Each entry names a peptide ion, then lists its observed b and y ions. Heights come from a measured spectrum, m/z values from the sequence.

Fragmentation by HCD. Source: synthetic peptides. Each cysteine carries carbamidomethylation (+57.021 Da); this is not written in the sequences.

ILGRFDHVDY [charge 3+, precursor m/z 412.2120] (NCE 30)
182.081,55 [y1]
227.175,11 [b2]
297.108,54 [y2]
396.177,6 [y3]
420.230,13 [b7++]
476.220,18 [y7++]
504.730,42 [y8++]
527.277,12 [b9++]
533.235,7 [y4]
561.272,100 [y9++]
702.393,13 [b6]
839.452,13 [b7]

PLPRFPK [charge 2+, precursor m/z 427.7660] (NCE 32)
147.113,2 [y1]
211.144,10 [b2]
244.166,3 [y2]
322.698,6 [y5++]
379.240,2 [y6++]
391.234,2 [y3]
464.298,1 [b4]
547.335,2 [y4]
611.366,2 [b5]
644.388,100 [y5]
757.472,10 [y6]

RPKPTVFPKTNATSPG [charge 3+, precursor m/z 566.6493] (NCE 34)
173.092,100 [y2]
254.161,5 [b2]
260.124,11 [y3]
340.216,1 [b6++]
382.256,4 [b3]
413.750,2 [b7++]
462.277,1 [b8++]
576.848,2 [b10++]
580.357,1 [b5]
633.870,2 [b11++]
669.388,4 [b12++]
679.425,7 [b6]
719.912,3 [b13++]
763.428,7 [b14++]
826.493,20 [b7]
872.447,2 [y9]
923.546,1 [b8]
1051.641,2 [b9]

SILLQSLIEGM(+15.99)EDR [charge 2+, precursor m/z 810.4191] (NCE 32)
175.119,16 [y1]
201.123,89 [b2]
290.146,8 [y2]
314.207,100 [b3]
419.188,5 [y3]
427.292,14 [b4]
555.350,4 [b5]
566.224,3 [y4]
623.245,29 [y5]
642.382,3 [b6]
752.288,28 [y6]
865.372,28 [y7]
978.456,14 [y8]
1065.488,34 [y9]
1193.547,20 [y10]
1306.631,8 [y11]
1419.715,3 [y12]

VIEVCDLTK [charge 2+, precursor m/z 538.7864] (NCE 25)
147.113,2 [y1]
213.160,44 [b2]
248.160,2 [y2]
318.655,1 [y5++]
342.202,11 [b3]
361.245,2 [y3]
432.710,2 [y7++]
441.271,2 [b4]
476.271,3 [y4]
489.252,9 [y8++]
636.302,12 [y5]
735.371,21 [y6]
864.413,100 [y7]
977.497,7 [y8]

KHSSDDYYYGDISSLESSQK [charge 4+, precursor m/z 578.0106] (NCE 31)
147.113,8 [y1]
225.121,1 [y4++]
266.161,3 [b2]
275.171,4 [y2]
335.643,4 [b6++]
346.185,3 [y6++]
353.193,1 [b3]
362.203,7 [y3]
417.175,4 [b7++]
433.217,2 [y8++]
449.235,23 [y4]
498.707,11 [b8++]
555.252,2 [b5]
578.278,100 [y5]
580.238,8 [b9++]
608.749,5 [b10++]
666.262,45 [b11++]
670.279,6 [b6]
691.362,16 [y6]
722.804,5 [b12++]
766.320,2 [b13++]
778.394,20 [y7]
833.342,15 [b7]
865.426,18 [y8]
996.406,18 [b8]
1150.559,1 [y11]
1159.469,2 [b9]
1331.517,6 [b11]